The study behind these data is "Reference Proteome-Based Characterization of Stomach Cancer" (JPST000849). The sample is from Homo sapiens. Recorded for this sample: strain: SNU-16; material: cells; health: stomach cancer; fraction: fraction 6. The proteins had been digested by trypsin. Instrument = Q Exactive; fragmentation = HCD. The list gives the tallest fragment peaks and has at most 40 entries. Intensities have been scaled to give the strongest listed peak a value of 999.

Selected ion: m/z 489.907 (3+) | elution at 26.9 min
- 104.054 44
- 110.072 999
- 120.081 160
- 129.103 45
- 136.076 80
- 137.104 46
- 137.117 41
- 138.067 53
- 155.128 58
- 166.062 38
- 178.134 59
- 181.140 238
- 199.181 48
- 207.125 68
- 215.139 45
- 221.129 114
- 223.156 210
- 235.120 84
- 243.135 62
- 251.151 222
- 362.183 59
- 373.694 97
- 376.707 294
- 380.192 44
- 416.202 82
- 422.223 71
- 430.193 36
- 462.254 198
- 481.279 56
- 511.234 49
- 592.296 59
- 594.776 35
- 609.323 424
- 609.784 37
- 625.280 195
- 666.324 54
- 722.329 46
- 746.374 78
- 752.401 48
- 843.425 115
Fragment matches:
181.140 → y1 +R(+6)
462.254 → y4 +GSH
609.323 → y5 +F
746.374 → y6 +H
373.694 → y6++
843.425 → y7 +P
422.223 → y7++
251.151 → b2 +HL
380.192 → b3 +E
511.234 → b4 +M
625.280 → b5 +N
722.329 → b6 +P
430.193 → b7++ +H
592.296 → y5-NH3
362.183 → b3-H2O
223.156 → a2
207.125 → internal PH-CO
215.139 → internal LE-CO
235.120 → internal PH
243.135 → internal LE
104.054 → M immonium
110.072 → H immonium
120.081 → F immonium
Proposed peptide: HLEMNPHFGSHR(+6)
Confidence in the match: very high, 99%
Not ruled out: none in contention
Elemental formula: C57[13C]6H92N22O17S
Calculated monoisotopic mass: 1466.6933 Da
Bonds covered: 8 of 11
Taxon: Homo sapiens
Precursor neutral mass: 1466.699 Da
Order not shown by the fragments: H1-L2, G9-H11